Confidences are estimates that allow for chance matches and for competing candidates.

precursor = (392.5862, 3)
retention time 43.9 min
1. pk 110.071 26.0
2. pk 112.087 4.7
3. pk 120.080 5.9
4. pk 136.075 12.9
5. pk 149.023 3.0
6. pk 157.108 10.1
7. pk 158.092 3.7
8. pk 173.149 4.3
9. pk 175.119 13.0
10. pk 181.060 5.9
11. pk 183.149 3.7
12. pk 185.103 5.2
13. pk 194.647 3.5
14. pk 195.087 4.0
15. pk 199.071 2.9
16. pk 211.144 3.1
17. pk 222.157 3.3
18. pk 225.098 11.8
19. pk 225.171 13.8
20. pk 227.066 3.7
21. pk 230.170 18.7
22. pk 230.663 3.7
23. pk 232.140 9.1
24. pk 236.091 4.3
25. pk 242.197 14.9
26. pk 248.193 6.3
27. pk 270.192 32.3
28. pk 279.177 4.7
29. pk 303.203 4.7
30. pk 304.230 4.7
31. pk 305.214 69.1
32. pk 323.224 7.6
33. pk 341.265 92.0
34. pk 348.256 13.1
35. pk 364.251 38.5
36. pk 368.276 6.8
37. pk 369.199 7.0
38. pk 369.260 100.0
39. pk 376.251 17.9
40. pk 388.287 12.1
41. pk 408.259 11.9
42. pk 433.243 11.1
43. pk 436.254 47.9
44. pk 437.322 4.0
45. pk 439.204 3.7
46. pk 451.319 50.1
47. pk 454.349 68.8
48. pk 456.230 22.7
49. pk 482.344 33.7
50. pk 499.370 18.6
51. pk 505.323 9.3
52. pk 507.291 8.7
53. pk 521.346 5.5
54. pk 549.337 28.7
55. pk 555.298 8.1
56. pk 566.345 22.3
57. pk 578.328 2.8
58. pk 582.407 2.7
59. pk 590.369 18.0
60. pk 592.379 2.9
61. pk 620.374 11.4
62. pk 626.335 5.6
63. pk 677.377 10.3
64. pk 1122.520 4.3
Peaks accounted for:
451.319 y1 +K[TMTpro]
566.345 y2 +D
270.192 b2 +RL
369.260 b3 +V
482.344 b4 +I
677.377 y3-NH3
242.197 a2
341.265 a3
454.349 a4
112.087 immonium R-NH3
305.214 intact tag
Likeliest peptide: RLVIQDK[TMTpro]
Est. probability: 98%
Elemental formula: C46[13C]7H95N13[15N]2O14
Explained intensity: 49%
Backbone bonds with an ion: 5 of 6
Protein: Large ribosomal subunit protein uL18 (Rpl5, P47962)
Position in protein: 35-41
Measured neutral mass: 1174.737 Da
Residues the ladder does not order: R1-L2

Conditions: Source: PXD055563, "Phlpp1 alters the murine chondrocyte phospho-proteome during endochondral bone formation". Organism of origin: Mus musculus. Recorded for this sample: material: chondrocytes; extract: total protein (unenriched); fraction: 12. Digestion was done with trypsin. The spectra were recorded on Orbitrap Fusion Lumos.